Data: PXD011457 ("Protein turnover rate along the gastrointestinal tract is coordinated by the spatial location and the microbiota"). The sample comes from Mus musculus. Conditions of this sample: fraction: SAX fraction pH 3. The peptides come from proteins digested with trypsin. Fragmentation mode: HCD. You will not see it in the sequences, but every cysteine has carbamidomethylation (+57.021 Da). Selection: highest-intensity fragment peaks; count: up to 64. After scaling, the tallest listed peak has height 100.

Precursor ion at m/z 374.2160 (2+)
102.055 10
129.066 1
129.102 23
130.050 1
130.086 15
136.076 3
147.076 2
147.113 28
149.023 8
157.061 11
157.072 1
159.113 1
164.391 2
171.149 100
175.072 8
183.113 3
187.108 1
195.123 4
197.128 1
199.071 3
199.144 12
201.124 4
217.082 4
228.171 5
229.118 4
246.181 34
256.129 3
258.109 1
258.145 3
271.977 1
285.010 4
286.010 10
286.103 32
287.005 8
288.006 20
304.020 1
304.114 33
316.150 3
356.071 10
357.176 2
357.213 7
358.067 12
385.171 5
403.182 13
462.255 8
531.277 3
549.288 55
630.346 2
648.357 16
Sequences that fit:
  VVSSEVK [strong]
PTMs: none
Formula: C32H58N8O12
Precursor error: +0.0 ppm
Share of listed intensity explained: 81%
Bonds covered: 5 of 6
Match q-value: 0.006
From protein: Keratin, type I cytoskeletal 20 (Krt20, Q9D312)
Location: 419-425
Residues whose order the peaks leave open: S4-E5
Identified fragments: a2 at 171.149; y5 at 549.288; y2 at 246.181; internal-SSE at 304.114; internal-SSE-H2O at 286.103; y1 at 147.113; y1-H2O at 129.102; y6 at 648.357; y1-NH3 at 130.086; internal-VSSE at 403.182; b2 at 199.144; internal-SS-H2O at 157.061; imm(E) at 102.055; internal-SS at 175.072; y4 at 462.255; y3-H2O at 357.213; y2-H2O at 228.171; internal-EV-CO at 201.124; internal-EV at 229.118; internal-SE at 217.082; internal-SE-H2O at 199.071; y5-H2O at 531.277; internal-SEV at 316.150; y6-H2O at 630.346; internal-SS-CO at 147.076; internal-VS at 187.108; internal-VS-CO at 159.113